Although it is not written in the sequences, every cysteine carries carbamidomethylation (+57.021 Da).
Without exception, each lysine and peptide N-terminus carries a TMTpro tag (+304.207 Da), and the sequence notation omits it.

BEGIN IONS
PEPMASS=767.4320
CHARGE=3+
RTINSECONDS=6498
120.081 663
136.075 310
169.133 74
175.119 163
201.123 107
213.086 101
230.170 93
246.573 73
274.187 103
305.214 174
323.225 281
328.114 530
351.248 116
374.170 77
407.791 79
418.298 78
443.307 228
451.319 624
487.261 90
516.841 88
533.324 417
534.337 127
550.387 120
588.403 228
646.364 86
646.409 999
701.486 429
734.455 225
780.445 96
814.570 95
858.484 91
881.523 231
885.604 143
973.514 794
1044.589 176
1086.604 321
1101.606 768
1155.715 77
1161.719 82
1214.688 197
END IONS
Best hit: LDLPDDLIGYFSLFLVR
Certainty: 99%
Elemental formula: C104[13C]7H171N21[15N]2O29 | Error: -2.0 ppm | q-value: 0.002 | Measured neutral mass: 2299.274 Da | Residues whose order the peaks leave open: P4-D5, S12-L13, F14-L15
What each peak is:
120.081 → imm. F
136.075 → imm. Y
175.119 → y1
201.123 → SL internal
213.086 → PD internal
274.187 → y2
305.214 → intact tag
328.114 → PDD internal
418.298 → b1
533.324 → b2
534.337 → y4
646.409 → b3
734.455 → y6
858.484 → b5
881.523 → y7
973.514 → b6
1044.589 → y8
1086.604 → b7
1101.606 → y9
1214.688 → y10

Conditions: Taxon: Homo sapiens. Enzyme used for proteolysis: trypsin. Data were collected with HCD fragmentation on Orbitrap Exploris 480.